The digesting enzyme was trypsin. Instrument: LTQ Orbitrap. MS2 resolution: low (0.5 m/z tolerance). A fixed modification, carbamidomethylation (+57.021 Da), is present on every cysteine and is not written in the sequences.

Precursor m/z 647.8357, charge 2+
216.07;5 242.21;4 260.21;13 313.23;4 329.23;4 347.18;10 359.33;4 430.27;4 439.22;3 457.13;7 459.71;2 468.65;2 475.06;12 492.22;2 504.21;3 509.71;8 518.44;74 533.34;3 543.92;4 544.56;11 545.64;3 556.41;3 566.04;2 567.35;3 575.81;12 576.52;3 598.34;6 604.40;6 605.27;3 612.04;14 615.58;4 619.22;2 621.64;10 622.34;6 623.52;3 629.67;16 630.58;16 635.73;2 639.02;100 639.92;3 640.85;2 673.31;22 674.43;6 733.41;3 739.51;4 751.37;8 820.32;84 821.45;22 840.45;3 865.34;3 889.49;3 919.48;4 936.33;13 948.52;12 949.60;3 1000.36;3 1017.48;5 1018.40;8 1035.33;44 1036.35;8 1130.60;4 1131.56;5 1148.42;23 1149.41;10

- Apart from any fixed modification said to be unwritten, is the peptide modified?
  Nope.

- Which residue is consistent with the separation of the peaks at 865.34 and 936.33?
  Here the gap is 70.99, a match for alanine (A) with its residue mass of 71.04.

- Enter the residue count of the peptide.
  Residue count: 12.

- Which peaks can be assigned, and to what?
  260.21 y2+
347.18 b4+
359.33 y3+
430.27 y4+
457.13 b5-H2O+
475.06 b5+
518.44 y9++ or b10++
544.56 y5+
545.64 y5+ 13C
575.81 y10++
622.34 b6+
639.02 precursor-H2O++
673.31 y6+
674.43 y6+ 13C
751.37 b7+
820.32 y7+
821.45 y7+ 13C
865.34 b8+
936.33 b9+
948.52 y8+
949.60 y8+ 13C
1018.40 b10-NH3+ or y9-NH3+
1035.33 y9+ or b10+
1130.60 b11-H2O+
1131.56 b11-NH3+
1148.42 b11+
1149.41 b11+ 13C

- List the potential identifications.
  1. GSDSKFENAVLK	0.99

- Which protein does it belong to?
  Leucine aminopeptidase 2, chloroplastic (Os02g0794700, Q6K669), residues 123 to 134.

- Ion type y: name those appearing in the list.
  y2, y3, y4, y5, y6, y7, y8 and y10.